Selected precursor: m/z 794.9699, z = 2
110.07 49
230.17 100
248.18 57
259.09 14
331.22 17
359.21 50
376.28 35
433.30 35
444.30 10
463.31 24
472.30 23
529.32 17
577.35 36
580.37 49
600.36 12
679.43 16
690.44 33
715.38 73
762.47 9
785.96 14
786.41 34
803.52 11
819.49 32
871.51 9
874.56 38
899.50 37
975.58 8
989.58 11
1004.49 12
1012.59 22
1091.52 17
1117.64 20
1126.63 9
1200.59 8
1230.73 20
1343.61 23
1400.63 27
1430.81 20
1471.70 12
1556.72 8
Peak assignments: {"376.28": "y1+", "463.31": "y2+", "577.35": "y3+", "690.44": "y4+", "803.52": "y5+", "874.56": "y6+", "989.58": "y7+", "1117.64": "y9+", "1230.73": "y10+", "359.21": "b1+", "472.30": "b2+", "529.32": "b3+", "600.36": "b4+", "715.38": "b5+", "899.50": "b7+", "1012.59": "b8+", "1126.63": "b9+", "331.22": "a1+", "444.30": "a2+", "871.51": "a7+", "785.96": "precursor-H2O++", "230.17": "tag ion"}
First choice: [TMT6plex]-ELGADAIINSK[TMT6plex]
Match probability: 0.99
Molecular formula: C64[13C]8H123N15[15N]2O22 | Theoretical neutral mass: 1587.9238 Da | Bond coverage: 10 of 10 | Source protein: Alcohol dehydrogenase (adh, Q99W07) | Protein's organism: Staphylococcus aureus | Observed mass: 1587.925 Da | Order not shown by the fragments: none

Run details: The sample derives from Staphylococcus aureus. The sample: tmt mix: ticagrelor doses and temperatures (2D thermal proteome profiling). Digestion protease: trypsin. Spectrometer: Q Exactive.